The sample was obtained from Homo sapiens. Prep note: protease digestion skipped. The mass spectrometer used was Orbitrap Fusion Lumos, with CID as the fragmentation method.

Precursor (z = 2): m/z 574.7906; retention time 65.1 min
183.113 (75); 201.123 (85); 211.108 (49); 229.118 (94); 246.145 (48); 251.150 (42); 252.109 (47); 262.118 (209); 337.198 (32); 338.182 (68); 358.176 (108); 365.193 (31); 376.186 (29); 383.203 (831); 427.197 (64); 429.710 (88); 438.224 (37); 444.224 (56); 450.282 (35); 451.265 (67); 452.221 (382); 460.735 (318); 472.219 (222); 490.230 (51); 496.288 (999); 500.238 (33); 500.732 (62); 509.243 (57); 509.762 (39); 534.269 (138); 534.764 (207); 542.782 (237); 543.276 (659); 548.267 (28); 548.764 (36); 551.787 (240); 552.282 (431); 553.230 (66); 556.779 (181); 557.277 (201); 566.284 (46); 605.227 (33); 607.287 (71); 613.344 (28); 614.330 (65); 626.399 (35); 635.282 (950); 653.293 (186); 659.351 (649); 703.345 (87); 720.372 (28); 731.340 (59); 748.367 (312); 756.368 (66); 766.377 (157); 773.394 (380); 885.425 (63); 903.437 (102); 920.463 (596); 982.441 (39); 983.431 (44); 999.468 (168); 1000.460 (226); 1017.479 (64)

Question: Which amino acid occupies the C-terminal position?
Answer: Leucine or isoleucine (L/I)

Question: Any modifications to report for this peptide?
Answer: No.

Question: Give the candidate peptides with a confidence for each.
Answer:
  EVFNYIHNI - 99%

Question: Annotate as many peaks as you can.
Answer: 246.145 y2, 383.203 y3, 496.288 y4, 659.351 y5, 773.394 y6, 920.463 y7, 460.735 y7 2+, 229.118 b2, 376.186 b3, 490.230 b4, 653.293 b5, 766.377 b6, 903.437 b7, 452.221 b7 2+, 1017.479 b8, 509.243 b8 2+, 365.193 y3-H2O, 756.368 y6-NH3, 211.108 b2-H2O, 358.176 b3-H2O, 472.219 b4-H2O, 635.282 b5-H2O, 748.367 b6-H2O, 885.425 b7-H2O, 999.468 b8-H2O, 1000.460 b8-NH3, 500.238 b8-H2O 2+, 500.732 b8-NH3 2+, 201.123 a2, 251.150 internal-IH, 252.109 internal-HN, 262.118 internal-FN

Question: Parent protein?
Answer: Vacuolar protein sorting-associated protein 8 homolog (VPS8, Q8N3P4), residues 935 to 943.

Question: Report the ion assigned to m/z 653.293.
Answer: The peak at m/z 653.293 is the ion b5, which here means the first 5 residues (EVFNY), charge 1+.